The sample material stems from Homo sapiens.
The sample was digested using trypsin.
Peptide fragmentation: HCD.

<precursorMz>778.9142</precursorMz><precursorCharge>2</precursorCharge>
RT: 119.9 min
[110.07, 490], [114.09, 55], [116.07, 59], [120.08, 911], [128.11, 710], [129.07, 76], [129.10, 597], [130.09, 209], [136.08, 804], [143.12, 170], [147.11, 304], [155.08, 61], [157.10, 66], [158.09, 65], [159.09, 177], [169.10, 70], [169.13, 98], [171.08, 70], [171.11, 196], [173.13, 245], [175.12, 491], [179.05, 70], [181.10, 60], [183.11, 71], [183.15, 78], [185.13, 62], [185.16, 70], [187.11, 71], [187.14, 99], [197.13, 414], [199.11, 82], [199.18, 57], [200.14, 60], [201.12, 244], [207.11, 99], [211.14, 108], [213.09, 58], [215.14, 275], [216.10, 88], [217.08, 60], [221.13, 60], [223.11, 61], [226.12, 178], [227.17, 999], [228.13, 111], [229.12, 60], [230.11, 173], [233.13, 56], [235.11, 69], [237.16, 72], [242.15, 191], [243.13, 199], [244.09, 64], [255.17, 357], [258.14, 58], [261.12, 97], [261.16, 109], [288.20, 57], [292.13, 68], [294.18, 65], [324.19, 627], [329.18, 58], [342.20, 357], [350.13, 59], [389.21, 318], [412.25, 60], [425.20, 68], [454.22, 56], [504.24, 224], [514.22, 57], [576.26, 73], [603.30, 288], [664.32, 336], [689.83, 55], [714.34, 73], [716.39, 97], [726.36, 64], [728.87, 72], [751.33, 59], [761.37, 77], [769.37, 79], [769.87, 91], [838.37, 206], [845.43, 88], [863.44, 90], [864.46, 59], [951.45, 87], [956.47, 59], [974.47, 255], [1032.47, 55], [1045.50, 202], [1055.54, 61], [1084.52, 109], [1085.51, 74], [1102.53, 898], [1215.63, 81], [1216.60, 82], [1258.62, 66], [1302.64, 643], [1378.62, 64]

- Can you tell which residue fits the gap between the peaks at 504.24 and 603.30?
  The spacing of 99.06 matches valine (V), whose residue mass is 99.07.

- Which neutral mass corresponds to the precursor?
  1555.814 Da. Working: subtract the proton mass 1.00728 from the m/z, then multiply by 2.

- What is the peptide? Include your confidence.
  [Acetyl]-LVSIGAEEIVDGNAK
Assignment confidence: 99%
Other candidates: none

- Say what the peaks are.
  227.17 -> a2; 1102.53 -> y11; 128.11 -> a1; 1302.64 -> y13; 324.19 -> b3-H2O; 129.10 -> y1-H2O; 255.17 -> b2; 342.20 -> b3; 389.21 -> y4; 147.11 -> y1; 603.30 -> y6; 215.14 -> internal-EI-CO; 974.47 -> y9; 201.12 -> y2-NH3; 504.24 -> y5; 130.09 -> y1-NH3; 1045.50 -> y10; 243.13 -> internal-EI; 171.11 -> internal-IG; 242.15 -> internal-IGA; 143.12 -> internal-IG-CO; 1084.52 -> y11-H2O; 716.39 -> y7; 845.43 -> y8; 1215.63 -> y12; 129.07 -> internal-GA; 1085.51 -> y11-NH3; 237.16 -> b2-H2O; 187.11 -> internal-VS; 169.10 -> internal-VS-H2O; 200.14 -> y2-H2O; 956.47 -> y9-H2O; 329.18 -> internal-SIGA; 258.14 -> internal-SIG

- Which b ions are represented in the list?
  b2 and b3.

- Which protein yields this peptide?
  Alpha-actinin-4 (ACTN4, O43707), residues 126 to 140.

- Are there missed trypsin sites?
  Missed cleavages: none.

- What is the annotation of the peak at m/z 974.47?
  The signal at m/z 974.47 is annotated y9: the last 9 residues (EEIVDGNAK), charge 1+.